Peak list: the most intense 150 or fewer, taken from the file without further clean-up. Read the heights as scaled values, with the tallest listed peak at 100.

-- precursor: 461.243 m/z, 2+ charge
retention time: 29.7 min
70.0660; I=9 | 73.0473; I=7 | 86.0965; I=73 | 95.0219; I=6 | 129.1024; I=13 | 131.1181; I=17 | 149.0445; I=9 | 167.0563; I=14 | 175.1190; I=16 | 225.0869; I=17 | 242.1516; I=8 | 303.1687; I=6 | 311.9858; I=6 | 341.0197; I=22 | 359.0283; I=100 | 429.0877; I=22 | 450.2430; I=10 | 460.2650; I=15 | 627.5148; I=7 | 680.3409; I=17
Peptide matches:
#1 IQTEFQR	90%
Molecular formula: C40H64N12O13; Backbone bonds with an ion: 3 of 6; From protein: 1-acyl-sn-glycerol-3-phosphate acyltransferase (plsC, Q8DNY1)
Annotation: 175.1190 y1, 450.2430 y3, 680.3409 y5, 242.1516 b2, 86.0965 imm L/I

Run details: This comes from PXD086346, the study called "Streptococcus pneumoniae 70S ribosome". In terms of species, the sample is from Streptococcus pneumoniae TIGR4. Sample conditions: strain: TIGR4; material: purified 70S ribosome; genotype: wild type; extract: in-gel trypsin digest, three gel slices. The proteins were cleaved with trypsin. Instrument: Q Exactive HF.